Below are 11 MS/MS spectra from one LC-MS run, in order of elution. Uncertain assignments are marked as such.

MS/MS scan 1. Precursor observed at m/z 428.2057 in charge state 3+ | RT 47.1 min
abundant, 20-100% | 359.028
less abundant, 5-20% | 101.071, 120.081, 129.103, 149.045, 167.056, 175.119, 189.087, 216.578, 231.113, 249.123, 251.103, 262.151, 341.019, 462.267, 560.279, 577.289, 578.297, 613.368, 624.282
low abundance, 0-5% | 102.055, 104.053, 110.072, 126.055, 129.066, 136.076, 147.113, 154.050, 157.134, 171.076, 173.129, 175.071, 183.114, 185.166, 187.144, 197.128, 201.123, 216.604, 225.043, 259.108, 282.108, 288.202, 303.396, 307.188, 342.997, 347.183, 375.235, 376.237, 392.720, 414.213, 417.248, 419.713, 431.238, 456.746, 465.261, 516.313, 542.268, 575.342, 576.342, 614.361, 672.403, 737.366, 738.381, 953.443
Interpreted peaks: y1 +R = 175.119; y5 = 624.282; y6 +I = 737.366; y7(2+) +T = 419.713; y8 +D = 953.443; a2 = 189.087; Imm-Q = 101.071; Imm-E = 102.055; Imm-H = 110.072
Proposed peptide: SELDTID[-18.0106]SQHR
Match confidence: doubtful, 30%
Not ruled out: SELDTIDS[-18.0106]QHR, doubtful, 10%
Precursor neutral mass: 1281.595 Da

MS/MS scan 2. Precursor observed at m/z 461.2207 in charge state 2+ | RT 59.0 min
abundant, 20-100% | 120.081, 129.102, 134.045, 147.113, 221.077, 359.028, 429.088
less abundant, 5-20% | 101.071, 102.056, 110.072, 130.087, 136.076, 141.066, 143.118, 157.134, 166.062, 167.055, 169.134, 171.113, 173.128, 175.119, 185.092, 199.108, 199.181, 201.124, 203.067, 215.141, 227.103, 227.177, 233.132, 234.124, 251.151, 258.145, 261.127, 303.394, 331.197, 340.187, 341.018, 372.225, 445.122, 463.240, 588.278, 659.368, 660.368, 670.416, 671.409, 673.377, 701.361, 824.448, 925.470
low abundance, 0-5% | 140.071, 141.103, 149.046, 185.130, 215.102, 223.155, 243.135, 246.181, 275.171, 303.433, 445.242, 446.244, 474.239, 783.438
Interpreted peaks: y1 +D = 134.045; y2 +S = 221.077; b4 = 474.239; b6 +GG = 588.278; b7 +L = 701.361; y2-H2O = 203.067; a4 = 446.244
Proposed peptide: KMDVGGLSD
Match confidence: leaning, 75%
Not ruled out: none in contention
Precursor neutral mass: 920.427 Da

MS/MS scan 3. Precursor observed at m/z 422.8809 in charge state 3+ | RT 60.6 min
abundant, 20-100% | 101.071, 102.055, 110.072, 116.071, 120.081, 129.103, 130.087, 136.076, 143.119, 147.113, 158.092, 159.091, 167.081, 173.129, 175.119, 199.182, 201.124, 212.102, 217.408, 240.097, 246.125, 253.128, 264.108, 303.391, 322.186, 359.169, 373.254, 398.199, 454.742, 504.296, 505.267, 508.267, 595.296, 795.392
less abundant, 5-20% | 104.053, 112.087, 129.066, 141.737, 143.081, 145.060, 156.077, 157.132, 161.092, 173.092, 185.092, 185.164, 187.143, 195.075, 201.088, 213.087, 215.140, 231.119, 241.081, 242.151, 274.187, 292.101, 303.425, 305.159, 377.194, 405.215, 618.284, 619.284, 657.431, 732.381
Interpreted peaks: y1 +R = 175.119; y2 +V = 274.187; y3 +V = 373.254; y4 +M = 504.296; y7 +D[-18.0106]GH = 795.392; y7(2+) = 398.199; y8(2+) +L = 454.742; y9(2+) +T = 505.267; y1-NH3 = 158.092; b2-H2O = 240.097; b2-NH3 = 241.081; a1 = 101.071; Imm-E = 102.055; Imm-M = 104.053; Imm-H = 110.072; Imm-R-NH3 = 112.087
Proposed peptide: QETLD[-18.0106]GHMVVR
Match confidence: fairly confident, 85%
Not ruled out: none in contention
Mods: dehydration on D5 | Monoisotopic mass: 1265.6187 Da | Precursor mass error: +1.7 ppm | Share of listed intensity explained: 31% | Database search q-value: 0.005 | Protein's organism: Homo sapiens | Precursor neutral mass: 1265.621 Da | Order not fixed by the main ion series: Q1-E2, D5-H7

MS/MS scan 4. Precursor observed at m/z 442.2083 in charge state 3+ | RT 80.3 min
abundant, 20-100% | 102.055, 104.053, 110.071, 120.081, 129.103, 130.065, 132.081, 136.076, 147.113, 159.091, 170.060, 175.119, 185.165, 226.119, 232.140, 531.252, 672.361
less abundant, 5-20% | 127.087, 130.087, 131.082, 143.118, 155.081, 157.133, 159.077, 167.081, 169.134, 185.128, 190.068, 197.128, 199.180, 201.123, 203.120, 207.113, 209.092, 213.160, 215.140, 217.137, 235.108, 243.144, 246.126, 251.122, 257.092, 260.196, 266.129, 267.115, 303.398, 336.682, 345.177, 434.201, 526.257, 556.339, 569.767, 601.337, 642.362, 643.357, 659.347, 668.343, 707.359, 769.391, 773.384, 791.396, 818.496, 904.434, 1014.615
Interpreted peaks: y1 +R = 175.119; y2 +G = 232.140; y4 +SD = 434.201; y5 +P = 531.252; y5(2+) = 266.129; y6 +K = 659.347; y7 +N = 773.384; y8 +M = 904.434; y9(2+) +F = 526.257; y10(2+) +S = 569.767; y4-NH3(2+) = 209.092; a2 = 246.126; Imm-M = 104.053; Imm-F = 120.081; Imm-W = 159.091
Proposed peptide: WSFMNKPSDGR
Match confidence: confident, 99%
Not ruled out: none in contention
Mods: none | Monoisotopic mass: 1323.6030 Da | Precursor mass error: +0.0 ppm | Share of listed intensity explained: 34% | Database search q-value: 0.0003 | Protein's organism: Homo sapiens | Precursor neutral mass: 1323.603 Da | Order not fixed by the main ion series: S8-D9

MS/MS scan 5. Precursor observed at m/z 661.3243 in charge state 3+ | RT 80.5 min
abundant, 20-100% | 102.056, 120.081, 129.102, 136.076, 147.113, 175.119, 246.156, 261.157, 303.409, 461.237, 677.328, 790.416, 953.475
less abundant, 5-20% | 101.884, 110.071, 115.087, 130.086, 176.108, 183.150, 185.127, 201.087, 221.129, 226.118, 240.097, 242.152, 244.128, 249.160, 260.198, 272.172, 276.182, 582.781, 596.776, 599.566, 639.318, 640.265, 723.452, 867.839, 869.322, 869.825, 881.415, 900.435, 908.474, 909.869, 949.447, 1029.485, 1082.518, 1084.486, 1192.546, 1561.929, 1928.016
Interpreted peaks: y1 +K = 147.113; y2 +N = 261.157; y4 +AE = 461.237; y6 +CI = 677.328; y7 +I = 790.416; y8 +Y = 953.475; y9 +E = 1082.518; b8 = 900.435; b9 +E = 1029.485; b10 +Y = 1192.546; b10(2+) = 596.776; y1-H2O = 129.102; y1-NH3 = 130.086; y2-NH3 = 244.128; IA internal = 185.127; EA internal = 201.087; Imm-E = 102.056; Imm-Y = 136.076
Proposed peptide: KVDKNDEAEYICIAENK
Match confidence: fairly confident, 90%
Not ruled out: none in contention
Mods: none | Monoisotopic mass: 1980.9463 Da | Precursor mass error: +2.4 ppm | Share of listed intensity explained: 54% | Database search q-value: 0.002 | Protein's organism: Homo sapiens | Precursor neutral mass: 1980.951 Da | Order not fixed by the main ion series: K1-A8, C12-I13, A14-E15

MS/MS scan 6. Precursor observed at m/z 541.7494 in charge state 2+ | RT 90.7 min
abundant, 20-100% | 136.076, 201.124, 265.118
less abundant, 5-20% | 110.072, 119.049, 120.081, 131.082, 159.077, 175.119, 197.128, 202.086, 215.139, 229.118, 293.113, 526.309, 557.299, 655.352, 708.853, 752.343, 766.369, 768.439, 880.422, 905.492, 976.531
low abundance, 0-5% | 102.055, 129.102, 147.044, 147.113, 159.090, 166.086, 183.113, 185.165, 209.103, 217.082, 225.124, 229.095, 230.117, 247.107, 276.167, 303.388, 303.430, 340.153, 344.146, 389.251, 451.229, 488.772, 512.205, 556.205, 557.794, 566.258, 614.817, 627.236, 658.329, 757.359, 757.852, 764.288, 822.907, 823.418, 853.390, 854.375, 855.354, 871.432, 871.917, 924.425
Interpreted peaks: y1 +F = 166.086; y3 +ER = 451.229; y4 +D = 566.258; y5 +W = 752.343; y6 +T = 853.390; y7 +A = 924.425; b2 +SA = 159.077; b3 +A = 230.117; a2 = 131.082; Imm-E = 102.055; Imm-F = 120.081; Imm-W = 159.090
Proposed peptide: SAATWDERF
Match confidence: fairly confident, 85%
Not ruled out: none in contention
Mods: none | Monoisotopic mass: 1081.4829 Da | Precursor mass error: +1.3 ppm | Share of listed intensity explained: 11% | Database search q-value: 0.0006 | Protein's organism: Homo sapiens | Precursor neutral mass: 1081.484 Da | Cleavage: one end was not made by the enzyme | Order not fixed by the main ion series: S1-A2, E7-R8

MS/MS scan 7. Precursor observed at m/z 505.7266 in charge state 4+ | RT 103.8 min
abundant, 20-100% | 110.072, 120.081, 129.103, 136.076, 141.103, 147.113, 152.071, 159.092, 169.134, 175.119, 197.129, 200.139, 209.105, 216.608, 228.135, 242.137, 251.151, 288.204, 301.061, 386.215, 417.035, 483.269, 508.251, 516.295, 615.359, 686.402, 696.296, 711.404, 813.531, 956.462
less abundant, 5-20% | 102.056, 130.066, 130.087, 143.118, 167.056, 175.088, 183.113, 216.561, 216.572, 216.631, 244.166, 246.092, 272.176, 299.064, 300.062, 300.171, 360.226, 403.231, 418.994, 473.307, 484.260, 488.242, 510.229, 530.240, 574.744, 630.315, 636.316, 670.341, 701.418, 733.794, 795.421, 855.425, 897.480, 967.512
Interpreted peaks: y1 +R = 175.119; y4 +GPG = 386.215; y5 +P = 483.269; y5(2+) = 242.137; y12(2+) = 574.744; y14(2+) +GW = 696.296; b2 +HA = 209.105; b5 +AYS = 530.240; b14(2+) = 733.794; Imm-H = 110.072; Imm-Y = 136.076; Imm-W = 159.092
Proposed peptide: HAAYSVGWEMAPAGAPGPGR with a calcium ion in place of two protons (+37.947 Da) (unlocalised)
Match confidence: doubtful, 35%
Not ruled out: none in contention
Precursor neutral mass: 2018.877 Da

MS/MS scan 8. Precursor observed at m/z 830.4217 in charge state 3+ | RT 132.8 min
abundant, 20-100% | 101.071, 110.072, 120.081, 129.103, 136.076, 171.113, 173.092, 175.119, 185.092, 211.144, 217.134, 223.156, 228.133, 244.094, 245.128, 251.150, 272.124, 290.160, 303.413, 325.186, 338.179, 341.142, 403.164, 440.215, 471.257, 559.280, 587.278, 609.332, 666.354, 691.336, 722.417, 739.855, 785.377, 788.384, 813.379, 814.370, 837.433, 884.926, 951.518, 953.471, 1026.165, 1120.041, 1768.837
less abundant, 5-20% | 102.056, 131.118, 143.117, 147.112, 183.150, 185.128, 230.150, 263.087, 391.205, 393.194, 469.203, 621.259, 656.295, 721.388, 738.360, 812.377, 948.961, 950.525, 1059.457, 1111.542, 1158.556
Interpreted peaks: y1 +R = 175.119; y5 = 609.332; y6 +I = 722.417; y7 +D = 837.433; y8 +L = 950.525; y15 = 1768.837; y15(2+) = 884.926; y16(2+) +K = 948.961; y20(2+) = 1120.041; b2 +HI = 251.150; b3 +S = 338.179; b7 = 721.388; y20-NH3(2+) = 1111.542; b11-H2O(2+) = 587.278; a2 = 223.156; SPS internal = 272.124; Imm-Q = 101.071; Imm-E = 102.056; Imm-H = 110.072; Imm-F = 120.081; Imm-Y = 136.076
Proposed peptide: HISPSAKPFEN[-17.0265]GQYLDIYGITR
Match confidence: doubtful, 30%
Not ruled out: HISPSAKPFENGQ[-17.0265]YLDIYGITR, doubtful, 10%
Precursor neutral mass: 2488.243 Da

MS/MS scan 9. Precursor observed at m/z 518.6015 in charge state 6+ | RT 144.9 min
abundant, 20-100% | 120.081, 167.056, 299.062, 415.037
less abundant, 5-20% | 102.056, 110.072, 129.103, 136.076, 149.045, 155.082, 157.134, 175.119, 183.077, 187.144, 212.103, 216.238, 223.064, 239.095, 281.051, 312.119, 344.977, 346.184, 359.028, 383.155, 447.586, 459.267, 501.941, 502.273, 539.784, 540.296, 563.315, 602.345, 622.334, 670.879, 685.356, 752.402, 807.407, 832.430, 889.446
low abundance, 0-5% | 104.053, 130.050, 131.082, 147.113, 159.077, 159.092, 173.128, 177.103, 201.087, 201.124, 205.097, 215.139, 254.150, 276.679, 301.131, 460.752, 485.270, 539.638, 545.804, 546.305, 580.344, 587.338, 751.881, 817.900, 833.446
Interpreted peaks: y1 +K = 147.113; y7 = 807.407; y8(2+) +L = 460.752; y10(2+) +SA = 539.784; b5 = 485.270; b15(2+) = 751.881; y1-H2O = 129.103; b6-H2O = 580.344; b14-H2O(2+) = 685.356; Imm-M = 104.053; Imm-H = 110.072
Proposed peptide: KVADALTNAVAHVD[-18.0106]DMPNALSALSDLHAHK
Match confidence: doubtful, 10%
Not ruled out: KVADALTNAVAHVDD[-18.0106]MPNALSALSDLHAHK, doubtful, 10%; KVAD[-18.0106]ALTNAVAHVDDMPNALSALSDLHAHK, doubtful, 5%; KVADALT[-18.0106]NAVAHVDDMPNALSALSDLHAHK, doubtful, 5%
Precursor neutral mass: 3105.565 Da

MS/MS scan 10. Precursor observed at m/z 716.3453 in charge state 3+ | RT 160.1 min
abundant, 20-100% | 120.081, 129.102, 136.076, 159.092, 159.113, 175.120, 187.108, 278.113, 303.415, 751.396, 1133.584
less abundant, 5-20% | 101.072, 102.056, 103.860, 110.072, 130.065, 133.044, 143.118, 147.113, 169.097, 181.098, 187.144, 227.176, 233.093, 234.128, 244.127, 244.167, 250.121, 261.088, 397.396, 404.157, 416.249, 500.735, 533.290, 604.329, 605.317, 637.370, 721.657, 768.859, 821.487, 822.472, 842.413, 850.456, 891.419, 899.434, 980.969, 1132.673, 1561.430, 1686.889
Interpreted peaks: y1 +R = 175.120; y4 +QMV = 533.290; y5 +A = 604.329; y6 +F = 751.396; y7 +V = 850.456; y9 +PW = 1133.584; y13(2+) = 842.413; y14(2+) +N = 899.434; y15(2+) +Y = 980.969; b2 +SV = 187.108; b2-H2O = 169.097; a2 = 159.113; YN-CO internal = 250.121; YN internal = 278.113; Imm-Q = 101.072; Imm-F = 120.081; Imm-C(cam) = 133.044; Imm-Y = 136.076; Imm-W = 159.092
Proposed peptide: SVYNFC[+57.0215]DKPWVFAQMVR
Match confidence: confident, 99%
Not ruled out: none in contention
Mods: carbamidomethylation on C6 | Monoisotopic mass: 2146.0128 Da | Precursor mass error: +0.6 ppm | Share of listed intensity explained: 64% | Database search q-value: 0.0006 | Protein's organism: Homo sapiens | Precursor neutral mass: 2146.014 Da | Cleavage: one end was not made by the enzyme | Order not fixed by the main ion series: S1-V2, F5-K8, P9-W10, Q14-V16

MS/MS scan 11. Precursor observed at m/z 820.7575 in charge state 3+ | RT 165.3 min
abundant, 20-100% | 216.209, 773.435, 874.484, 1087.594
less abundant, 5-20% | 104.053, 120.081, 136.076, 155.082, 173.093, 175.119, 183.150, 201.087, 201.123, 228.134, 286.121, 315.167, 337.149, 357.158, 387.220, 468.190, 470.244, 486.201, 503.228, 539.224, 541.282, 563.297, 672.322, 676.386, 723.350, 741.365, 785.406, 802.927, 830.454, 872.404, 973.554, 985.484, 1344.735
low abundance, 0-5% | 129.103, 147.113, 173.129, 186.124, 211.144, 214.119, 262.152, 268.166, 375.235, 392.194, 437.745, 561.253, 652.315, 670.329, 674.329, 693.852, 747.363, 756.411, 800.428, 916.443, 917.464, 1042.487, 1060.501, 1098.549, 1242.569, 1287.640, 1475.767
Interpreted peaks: y1 +R = 175.119; y2 +S = 262.152; y3 +L = 375.235; y5 +GM = 563.297; y6 +L = 676.386; y7 +P = 773.435; y7(2+) = 387.220; y8 +T = 874.484; y8(2+) = 437.745; y9 +V = 973.554; y10 +N = 1087.594; y13 +GSL = 1344.735; y14 +M = 1475.767; b2 +EA = 201.087; b5 +PGM = 486.201; b7 +AL = 670.329; b8 +A = 741.365; b9 +M = 872.404; b10 +L = 985.484; y7-NH3 = 756.411; b4-H2O = 337.149; b5-H2O = 468.190; b6-H2O = 539.224; b7-H2O = 652.315; b8-H2O = 723.350; b13-H2O = 1242.569; a2 = 173.093; PG internal = 155.082; SL-CO internal = 173.129; PL-CO internal = 183.150; NV-CO internal = 186.124; SL internal = 201.123; PL internal = 211.144; NV internal = 214.119; LN internal = 228.134; PLG internal = 268.166; PGM internal = 286.121; SLN internal = 315.167; APGM internal = 357.158; PGMAL internal = 470.244; PGMALA internal = 541.282; Imm-M = 104.053
Proposed peptide: EAPGMALAMLMGSLNVTPLGMLSR
Match confidence: confident, 99%
Not ruled out: none in contention
Mods: none | Monoisotopic mass: 2459.2409 Da | Precursor mass error: +4.0 ppm | Share of listed intensity explained: 77% | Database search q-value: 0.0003 | Protein's organism: Homo sapiens | Precursor neutral mass: 2459.251 Da | Order not fixed by the main ion series: E1-A2, P3-M5, A6-L7, G12-L14, G20-M21

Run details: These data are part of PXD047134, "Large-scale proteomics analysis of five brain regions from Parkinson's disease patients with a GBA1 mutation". The specimen is from Homo sapiens. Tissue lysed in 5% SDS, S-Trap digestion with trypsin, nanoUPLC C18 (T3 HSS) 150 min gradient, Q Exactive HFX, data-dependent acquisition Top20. Sample details: material: brain tissue; clinical group: idiopathic Parkinson's disease. Digestion: trypsin. Method used for fragmentation: HCD.